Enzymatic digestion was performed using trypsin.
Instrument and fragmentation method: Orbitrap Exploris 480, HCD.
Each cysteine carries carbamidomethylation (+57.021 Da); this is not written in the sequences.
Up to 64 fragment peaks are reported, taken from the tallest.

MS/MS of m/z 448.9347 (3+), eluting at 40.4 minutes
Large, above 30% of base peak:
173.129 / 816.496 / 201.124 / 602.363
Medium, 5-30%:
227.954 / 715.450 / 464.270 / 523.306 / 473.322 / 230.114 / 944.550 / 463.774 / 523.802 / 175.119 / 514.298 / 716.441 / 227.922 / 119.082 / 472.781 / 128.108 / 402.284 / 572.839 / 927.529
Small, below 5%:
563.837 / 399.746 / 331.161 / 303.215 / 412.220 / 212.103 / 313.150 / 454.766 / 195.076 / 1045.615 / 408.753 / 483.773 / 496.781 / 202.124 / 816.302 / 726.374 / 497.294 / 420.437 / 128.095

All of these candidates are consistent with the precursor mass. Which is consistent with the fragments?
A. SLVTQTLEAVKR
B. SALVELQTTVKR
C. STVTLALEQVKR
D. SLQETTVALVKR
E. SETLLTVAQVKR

Answer: A

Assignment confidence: 0.99
What each peak is: {"173.129": "a2", "175.119": "y1", "201.124": "b2", "212.103": "TQ-H2O internal", "230.114": "TQ internal", "303.215": "y2", "313.150": "TQT-H2O internal", "331.161": "TQT internal", "399.746": "y7-H2O²⁺", "402.284": "y3", "408.753": "y7²⁺", "463.774": "y8-H2O²⁺", "464.270": "y8-NH3²⁺", "472.781": "y8²⁺", "473.322": "y4", "514.298": "y9-H2O²⁺", "523.306": "y9²⁺", "563.837": "y10-H2O²⁺", "572.839": "y10²⁺", "602.363": "y5", "715.450": "y6", "816.496": "y7", "927.529": "y8-NH3", "944.550": "y8", "1045.615": "y9"}